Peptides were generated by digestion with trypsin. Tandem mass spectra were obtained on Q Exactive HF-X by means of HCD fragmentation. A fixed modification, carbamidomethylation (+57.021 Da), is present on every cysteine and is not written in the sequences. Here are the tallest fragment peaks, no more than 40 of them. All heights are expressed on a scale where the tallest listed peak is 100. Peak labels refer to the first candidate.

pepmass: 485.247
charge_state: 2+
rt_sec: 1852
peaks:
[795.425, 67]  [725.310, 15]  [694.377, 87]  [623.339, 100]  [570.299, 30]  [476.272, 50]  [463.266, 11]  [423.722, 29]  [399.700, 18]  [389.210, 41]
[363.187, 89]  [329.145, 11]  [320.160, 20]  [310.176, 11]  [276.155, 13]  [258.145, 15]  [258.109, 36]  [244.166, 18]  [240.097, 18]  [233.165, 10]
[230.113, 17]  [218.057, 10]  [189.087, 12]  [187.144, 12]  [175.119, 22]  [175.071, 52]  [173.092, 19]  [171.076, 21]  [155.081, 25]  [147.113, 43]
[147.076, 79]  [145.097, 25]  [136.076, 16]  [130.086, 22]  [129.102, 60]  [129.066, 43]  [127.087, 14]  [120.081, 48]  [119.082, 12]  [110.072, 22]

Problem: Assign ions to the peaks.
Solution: y1 +K (147.11), y2 +E (276.16), y3 +S (363.19), y4 +I (476.27), y5 +F (623.34), y6 +A (694.38), y7 +T (795.43), b2 +SS (175.07), y1-H2O (129.10), y1-NH3 (130.09), y2-H2O (258.15), y7-H2O^2 (389.21), b3-H2O (258.11), b4-H2O (329.15), a2 (147.08), internal TA-CO (145.10), internal TA-H2O (155.08), internal ST-H2O (171.08), internal TA (173.09), internal ST (189.09), internal TAF (320.16), imm(F) (120.08)

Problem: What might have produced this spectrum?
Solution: SSTAFISEK
Confidence: confident, 99%

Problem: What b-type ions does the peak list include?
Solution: b2.

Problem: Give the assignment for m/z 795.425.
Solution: What appears at m/z 795.425 is y7, namely the last 7 residues (TAFISEK), charge 1+.

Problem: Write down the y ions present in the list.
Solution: y1, y2, y3, y4, y5, y6 and y7.